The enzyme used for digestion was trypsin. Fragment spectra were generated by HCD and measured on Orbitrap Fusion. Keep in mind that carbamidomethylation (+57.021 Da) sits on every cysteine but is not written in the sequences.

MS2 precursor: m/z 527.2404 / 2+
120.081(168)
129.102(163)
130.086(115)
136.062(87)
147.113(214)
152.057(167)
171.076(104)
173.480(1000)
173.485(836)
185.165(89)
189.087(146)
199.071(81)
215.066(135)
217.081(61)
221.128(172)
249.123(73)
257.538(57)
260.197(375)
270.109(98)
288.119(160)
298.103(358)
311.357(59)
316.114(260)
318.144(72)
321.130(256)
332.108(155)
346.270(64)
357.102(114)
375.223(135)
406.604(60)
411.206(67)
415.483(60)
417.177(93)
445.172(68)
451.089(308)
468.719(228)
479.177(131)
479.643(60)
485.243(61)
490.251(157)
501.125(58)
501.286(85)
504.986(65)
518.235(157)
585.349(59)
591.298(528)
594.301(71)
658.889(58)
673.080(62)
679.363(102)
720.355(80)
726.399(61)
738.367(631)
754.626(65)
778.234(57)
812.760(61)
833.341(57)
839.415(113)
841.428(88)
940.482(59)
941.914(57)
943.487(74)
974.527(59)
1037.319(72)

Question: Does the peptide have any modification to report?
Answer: Yes, list acetylation on the N-terminus.

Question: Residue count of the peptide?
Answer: The peptide is 9 residues long.

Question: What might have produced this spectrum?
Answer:
1. [+42.0106]-GDTFTDDLK 0.99

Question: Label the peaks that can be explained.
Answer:
y6	738.37
y5	591.30
y2	260.20
b3-H2O	298.10
b3	316.11
y8-H2O++	468.72
y1	147.11
TF-CO internal	221.13
immonium F	120.08
y1-H2O	129.10
a3	288.12
y4	490.25
precursor-H2O++	518.24
TDD internal	332.11
DT-CO internal	189.09
b2	215.07
y3	375.22
FTDD internal	479.18
y1-NH3	130.09
y7	839.42
DT-H2O internal	199.07
y6-H2O	720.36
TF internal	249.12
b4-H2O	445.17
y7-H2O++	411.21
DT internal	217.08

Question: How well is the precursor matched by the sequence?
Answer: The m/z calculates to 527.2404, so the error is 0.0 ppm.